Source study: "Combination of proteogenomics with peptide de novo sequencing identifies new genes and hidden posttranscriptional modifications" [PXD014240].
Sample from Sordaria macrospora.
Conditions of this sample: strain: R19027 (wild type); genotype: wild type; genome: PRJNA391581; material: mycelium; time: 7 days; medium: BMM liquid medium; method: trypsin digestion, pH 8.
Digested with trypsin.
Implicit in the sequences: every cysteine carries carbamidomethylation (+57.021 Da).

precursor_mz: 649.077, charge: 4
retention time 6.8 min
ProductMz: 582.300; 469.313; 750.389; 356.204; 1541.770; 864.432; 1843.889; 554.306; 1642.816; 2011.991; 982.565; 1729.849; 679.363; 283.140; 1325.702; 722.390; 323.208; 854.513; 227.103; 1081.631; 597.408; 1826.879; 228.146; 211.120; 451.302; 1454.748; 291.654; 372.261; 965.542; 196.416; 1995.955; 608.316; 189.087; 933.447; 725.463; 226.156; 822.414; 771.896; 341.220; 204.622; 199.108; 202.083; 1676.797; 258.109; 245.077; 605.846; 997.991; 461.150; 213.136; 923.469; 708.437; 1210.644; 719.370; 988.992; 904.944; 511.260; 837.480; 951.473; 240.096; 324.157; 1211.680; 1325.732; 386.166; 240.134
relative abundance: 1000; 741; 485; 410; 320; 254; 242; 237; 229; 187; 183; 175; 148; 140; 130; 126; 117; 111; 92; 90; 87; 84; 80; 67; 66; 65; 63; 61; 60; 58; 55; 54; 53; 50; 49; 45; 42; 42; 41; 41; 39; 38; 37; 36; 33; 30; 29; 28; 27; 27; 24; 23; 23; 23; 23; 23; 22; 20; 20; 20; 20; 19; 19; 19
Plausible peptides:
1. ARQPEPANSTSEDEVQEQKPPKK (prob. 0.99)
Modified residues: none; Chemical formula: C108H177N33O41; Cleavages seen: 18 of 22; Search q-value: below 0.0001; Neutral mass: 2592.279 Da; Residues whose order the peaks leave open: A1-R2, P4-E5, P21-K23
Fragment annotation:
  189.087 internal ST
  199.108 internal PE-CO
  202.083 internal NS
  211.120 b(2)-NH3
  226.156 internal KP
  227.103 internal PE
  228.146 b(2)
  240.096 internal QE-H2O
  245.077 internal ED
  258.109 internal QE
  283.140 b(5)-NH3++
  291.654 b(5)++
  323.208 internal KPP
  324.157 internal PEP
  356.204 b(3)
  372.261 y(3)
  386.166 internal QEQ
  451.302 y(4)-H2O
  461.150 internal SEDE
  469.313 y(4)
  511.260 internal RQPE
  554.306 a(5)
  582.300 b(5)
  597.408 y(5)
  605.846 y(10)++
  679.363 b(6)
  708.437 y(6)-NH3
  719.370 y(12)-NH3++
  722.390 a(7)
  725.463 y(6)
  750.389 b(7)
  837.480 y(7)-NH3
  854.513 y(7)
  864.432 b(8)
  923.469 a(9)
  933.447 b(9)-H2O
  951.473 b(9)
  965.542 y(8)-NH3
  982.565 y(8)
  997.991 y(18)-NH3++
  1081.631 y(9)
  1325.702 y(11)
  1454.748 y(12)
  1541.770 y(13)
  1642.816 y(14)
  1729.849 y(15)
  1826.879 y(16)-NH3
  1843.889 y(16)
  2011.991 y(18)